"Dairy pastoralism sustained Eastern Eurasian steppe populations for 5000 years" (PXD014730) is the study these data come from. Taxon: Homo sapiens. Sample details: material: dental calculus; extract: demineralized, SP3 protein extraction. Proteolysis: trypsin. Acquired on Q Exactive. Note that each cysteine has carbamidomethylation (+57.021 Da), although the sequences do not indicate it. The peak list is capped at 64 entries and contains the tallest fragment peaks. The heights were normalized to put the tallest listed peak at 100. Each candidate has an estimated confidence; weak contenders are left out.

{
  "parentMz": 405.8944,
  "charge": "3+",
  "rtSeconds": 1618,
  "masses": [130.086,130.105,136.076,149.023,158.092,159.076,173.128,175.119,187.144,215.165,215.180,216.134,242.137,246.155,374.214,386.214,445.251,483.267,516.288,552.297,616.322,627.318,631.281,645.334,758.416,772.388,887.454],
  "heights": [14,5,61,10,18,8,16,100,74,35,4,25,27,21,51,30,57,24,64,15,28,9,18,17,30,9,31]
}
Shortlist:
  LSKELQ[Deamidated]AAQAR (prob. 0.99)
Chemical formula: C51H90N16O18
Monoisotopic mass: 1214.6619 Da
Error: -0.4 ppm
Share of listed intensity explained: 58%
Source protein: Apolipoprotein E (APOE, P02649)
Protein's organism: Homo sapiens
Assignments: 158.092 y1-NH3+ | 173.128 a2+ | 175.119 y1+ | 216.134 int(SK) | 246.155 y2+ | 374.214 y3+ | 386.214 b7++ | 445.251 y4+ | 516.288 y5+ | 645.334 y6+ | 758.416 y7+ | 887.454 y8+